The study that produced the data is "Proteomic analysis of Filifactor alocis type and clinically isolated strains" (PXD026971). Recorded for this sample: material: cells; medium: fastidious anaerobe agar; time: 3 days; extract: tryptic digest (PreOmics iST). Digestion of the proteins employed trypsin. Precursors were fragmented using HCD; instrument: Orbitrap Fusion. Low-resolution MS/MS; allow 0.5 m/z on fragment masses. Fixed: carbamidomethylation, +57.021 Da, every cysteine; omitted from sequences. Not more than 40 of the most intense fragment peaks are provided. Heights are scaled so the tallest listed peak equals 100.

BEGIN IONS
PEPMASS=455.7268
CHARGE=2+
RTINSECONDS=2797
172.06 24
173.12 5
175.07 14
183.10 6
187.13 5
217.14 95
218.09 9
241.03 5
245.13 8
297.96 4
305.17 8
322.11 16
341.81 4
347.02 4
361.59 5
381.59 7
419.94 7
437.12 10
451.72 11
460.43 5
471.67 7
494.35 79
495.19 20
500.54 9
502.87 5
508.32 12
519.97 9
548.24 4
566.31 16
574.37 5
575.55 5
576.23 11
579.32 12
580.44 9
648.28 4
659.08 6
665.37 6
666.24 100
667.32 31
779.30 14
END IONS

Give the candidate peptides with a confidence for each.
MISAGEFR
Est. probability: 0.99

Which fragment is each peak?
175.07,y1+
217.14,a2+
245.13,b2+
305.17,y2-NH3+
322.11,y2+
508.32,y4+
579.32,y5+
648.28,y6-H2O+
666.24,y6+
667.32,y6+ isotope
779.30,y7+

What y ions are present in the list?
y1, y2, y4, y5, y6 and y7.

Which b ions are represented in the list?
b2.

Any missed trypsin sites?
Zero.

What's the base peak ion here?
The ion y6+ gives the peak at m/z 666.24; it corresponds to the last 6 residues (SAGEFR), charge 1+.